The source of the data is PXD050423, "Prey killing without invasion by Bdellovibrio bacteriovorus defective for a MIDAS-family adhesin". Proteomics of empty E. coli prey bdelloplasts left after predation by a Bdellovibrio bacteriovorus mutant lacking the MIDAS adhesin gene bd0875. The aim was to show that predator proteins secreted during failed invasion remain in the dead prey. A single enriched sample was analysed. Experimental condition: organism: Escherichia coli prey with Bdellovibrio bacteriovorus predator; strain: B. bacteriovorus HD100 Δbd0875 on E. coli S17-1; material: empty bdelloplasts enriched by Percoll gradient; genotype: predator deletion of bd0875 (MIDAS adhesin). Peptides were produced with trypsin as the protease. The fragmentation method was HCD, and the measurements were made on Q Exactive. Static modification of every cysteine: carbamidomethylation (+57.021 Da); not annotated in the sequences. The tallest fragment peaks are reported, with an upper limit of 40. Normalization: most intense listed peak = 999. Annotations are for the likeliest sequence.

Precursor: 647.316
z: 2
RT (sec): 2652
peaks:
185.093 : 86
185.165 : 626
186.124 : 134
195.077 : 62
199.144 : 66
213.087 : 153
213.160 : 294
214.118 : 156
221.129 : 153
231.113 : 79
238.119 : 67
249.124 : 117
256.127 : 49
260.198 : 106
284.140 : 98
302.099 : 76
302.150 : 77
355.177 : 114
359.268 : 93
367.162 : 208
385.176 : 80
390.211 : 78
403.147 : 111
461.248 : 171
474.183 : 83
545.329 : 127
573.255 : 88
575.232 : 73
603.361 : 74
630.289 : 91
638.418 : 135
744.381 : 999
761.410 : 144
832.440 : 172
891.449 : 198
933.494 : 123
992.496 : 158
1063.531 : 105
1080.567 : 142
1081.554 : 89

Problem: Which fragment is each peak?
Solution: 390.211 -> y4, 461.248 -> y5 +A, 744.381 -> y7 +PW, 891.449 -> y8 +F, 992.496 -> y9 +T, 1063.531 -> y10 +A, 302.150 -> y3-NH3, 213.087 -> b2-H2O, 385.176 -> b4-H2O, 355.177 -> PWA internal

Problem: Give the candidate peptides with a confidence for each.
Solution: ETATFPWAASGR - 0.99